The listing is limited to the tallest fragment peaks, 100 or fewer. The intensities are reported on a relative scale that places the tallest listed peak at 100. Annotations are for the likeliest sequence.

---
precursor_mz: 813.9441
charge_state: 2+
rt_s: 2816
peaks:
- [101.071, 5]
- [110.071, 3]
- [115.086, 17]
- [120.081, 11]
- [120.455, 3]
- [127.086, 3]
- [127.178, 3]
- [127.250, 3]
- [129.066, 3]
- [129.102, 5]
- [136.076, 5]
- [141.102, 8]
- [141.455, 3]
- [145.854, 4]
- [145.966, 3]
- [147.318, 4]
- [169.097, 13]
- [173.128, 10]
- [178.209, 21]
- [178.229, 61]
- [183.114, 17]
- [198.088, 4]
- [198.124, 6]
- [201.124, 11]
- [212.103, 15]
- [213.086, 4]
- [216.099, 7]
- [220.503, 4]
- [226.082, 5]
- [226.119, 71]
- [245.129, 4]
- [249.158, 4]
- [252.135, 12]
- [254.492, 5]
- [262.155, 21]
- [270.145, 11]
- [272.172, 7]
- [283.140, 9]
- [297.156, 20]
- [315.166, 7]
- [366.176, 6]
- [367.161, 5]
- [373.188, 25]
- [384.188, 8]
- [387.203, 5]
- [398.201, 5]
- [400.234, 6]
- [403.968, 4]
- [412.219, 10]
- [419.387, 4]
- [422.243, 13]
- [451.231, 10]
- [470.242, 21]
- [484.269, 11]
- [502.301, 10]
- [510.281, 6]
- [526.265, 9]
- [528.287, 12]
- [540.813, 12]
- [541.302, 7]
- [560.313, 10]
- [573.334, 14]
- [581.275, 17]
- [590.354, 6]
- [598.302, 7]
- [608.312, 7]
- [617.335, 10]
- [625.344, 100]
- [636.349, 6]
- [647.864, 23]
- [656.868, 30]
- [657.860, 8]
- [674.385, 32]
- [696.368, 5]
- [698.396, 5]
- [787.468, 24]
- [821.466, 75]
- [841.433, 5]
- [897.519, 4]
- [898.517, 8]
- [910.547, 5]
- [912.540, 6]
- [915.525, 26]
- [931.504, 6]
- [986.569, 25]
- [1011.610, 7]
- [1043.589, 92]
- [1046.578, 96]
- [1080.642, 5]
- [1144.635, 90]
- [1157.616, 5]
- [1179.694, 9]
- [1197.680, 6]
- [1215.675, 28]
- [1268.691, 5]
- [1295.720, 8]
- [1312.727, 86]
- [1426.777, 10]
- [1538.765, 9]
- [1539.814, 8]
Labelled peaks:
101.071,imm Q
173.128,a2
183.114,b2-H2O
201.124,b2
252.135,int. PAT-H2O
270.145,int. PAT
283.140,int. NPA
297.156,b3-H2O
315.166,b3
384.188,int. TNPA
412.219,b4
502.301,y4
526.265,int. PATGAQ
573.334,y5
647.864,y13-H2O 2+
656.868,y13 2+
674.385,y6
787.468,y7
897.519,y8-H2O
915.525,y8
986.569,y9
1043.589,y10
1144.635,y11
1197.680,y12-H2O
1215.675,y12
1312.727,y13
1426.777,y14
Leading candidate: VTNPATGAQITARIVD
Posterior probability: 99%
Mods: none
Formula: C69H119N21O24
Explained intensity: 41%
Cleavages seen: 11 of 15
Measured neutral mass: 1625.874 Da
Order not fixed by the main ion series: V1-T2, R13-D16

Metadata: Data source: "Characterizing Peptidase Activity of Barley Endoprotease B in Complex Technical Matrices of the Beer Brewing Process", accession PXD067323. Species listed for the study: Hordeum vulgare subsp. vulgare and Komagataella phaffii. The study characterises the cleavage specificity of recombinant barley endoprotease B, secreted by Komagataella phaffii, in four brewing matrices (raw barley, malt, wort and beer). Matrix extracts were incubated in triplicate with the enzyme or with water as a reference. Released peptides were analysed by peptidomics to derive cleavage motifs and gluten peptide hydrolysis. Protease: none. The measurements used Orbitrap Fusion Lumos as the mass spectrometer and HCD for fragmentation.